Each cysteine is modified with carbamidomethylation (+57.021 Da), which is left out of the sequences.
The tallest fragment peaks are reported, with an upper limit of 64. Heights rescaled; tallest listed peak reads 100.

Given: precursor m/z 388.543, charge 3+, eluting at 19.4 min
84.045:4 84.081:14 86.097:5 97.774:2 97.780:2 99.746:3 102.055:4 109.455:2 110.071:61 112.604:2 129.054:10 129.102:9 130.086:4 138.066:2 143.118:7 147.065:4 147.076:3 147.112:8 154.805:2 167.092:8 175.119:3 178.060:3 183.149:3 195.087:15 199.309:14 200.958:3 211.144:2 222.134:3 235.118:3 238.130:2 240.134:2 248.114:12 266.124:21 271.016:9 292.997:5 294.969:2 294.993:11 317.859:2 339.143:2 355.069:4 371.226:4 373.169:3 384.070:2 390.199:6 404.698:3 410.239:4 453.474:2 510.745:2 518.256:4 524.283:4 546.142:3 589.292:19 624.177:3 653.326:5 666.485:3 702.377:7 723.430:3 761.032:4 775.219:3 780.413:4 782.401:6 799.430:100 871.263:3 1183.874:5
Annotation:
y1+	147.112
y3+	390.199
y4+	518.256
y5+	589.292
y6+	702.377
y7+	799.430
y1-H2O+	129.102
y1-NH3+	130.086
y3-NH3+	373.169
y7-NH3+	782.401
a2+	143.118
GH-CO internal	167.092
PL-CO internal	183.149
GH internal	195.087
PL internal	211.144
HP internal	235.118
AGH internal	266.124
PLAQ internal	410.239
PLAQN internal	524.283
PLAQNE internal	653.326
immonium E-H2O	84.045
immonium K-NH3	84.081
immonium L/I	86.097
immonium E	102.055
immonium H	110.071
Best hit: VAGHPLAQNEK (99%)
Explained intensity: 68% | Bonds covered: 6 of 10 | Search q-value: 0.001 | Species: Schistosoma mansoni | Residues the ladder does not order: V1-H4, N9-E10

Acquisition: Sample origin: Schistosoma mansoni. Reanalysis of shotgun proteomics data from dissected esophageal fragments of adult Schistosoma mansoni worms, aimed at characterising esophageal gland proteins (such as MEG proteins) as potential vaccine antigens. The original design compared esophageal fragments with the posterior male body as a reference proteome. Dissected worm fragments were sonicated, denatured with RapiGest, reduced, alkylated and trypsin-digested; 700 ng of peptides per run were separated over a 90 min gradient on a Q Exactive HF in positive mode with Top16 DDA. Conditions of this sample: material: esophageal fragment of adult worm; time: adult, 45 days after mouse infection. Enzymatic digestion was performed using trypsin. Run on Q Exactive HF.